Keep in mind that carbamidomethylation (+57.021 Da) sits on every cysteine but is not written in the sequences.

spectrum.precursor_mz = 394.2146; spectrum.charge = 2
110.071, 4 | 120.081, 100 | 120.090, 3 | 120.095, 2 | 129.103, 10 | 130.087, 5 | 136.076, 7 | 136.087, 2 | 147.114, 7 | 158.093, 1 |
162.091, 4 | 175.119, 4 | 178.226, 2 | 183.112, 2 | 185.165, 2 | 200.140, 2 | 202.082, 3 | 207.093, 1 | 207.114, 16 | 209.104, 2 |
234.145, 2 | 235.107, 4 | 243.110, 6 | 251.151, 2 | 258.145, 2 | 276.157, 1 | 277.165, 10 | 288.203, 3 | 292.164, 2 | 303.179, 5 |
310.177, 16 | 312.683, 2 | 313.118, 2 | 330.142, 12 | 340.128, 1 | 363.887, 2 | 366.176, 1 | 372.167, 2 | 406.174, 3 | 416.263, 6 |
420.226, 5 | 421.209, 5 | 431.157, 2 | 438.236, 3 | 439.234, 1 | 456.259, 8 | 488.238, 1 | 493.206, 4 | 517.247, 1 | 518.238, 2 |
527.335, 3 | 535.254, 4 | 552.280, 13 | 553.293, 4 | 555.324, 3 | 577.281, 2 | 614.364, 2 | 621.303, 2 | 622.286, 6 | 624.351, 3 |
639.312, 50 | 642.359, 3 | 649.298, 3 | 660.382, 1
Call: YAHLGAR
Probability correct: 0.70
Matched peaks: y1 = 175.119, y3 = 303.179, y4 = 416.263, y5 2+ = 277.165, y6 = 624.351, y6 2+ = 312.683, b2 = 235.107, b3 = 372.167, y1-NH3 = 158.093, a2 = 207.114, immonium H = 110.071, immonium Y = 136.076

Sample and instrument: Protease: trypsin. Measured on Orbitrap Fusion Lumos (HCD).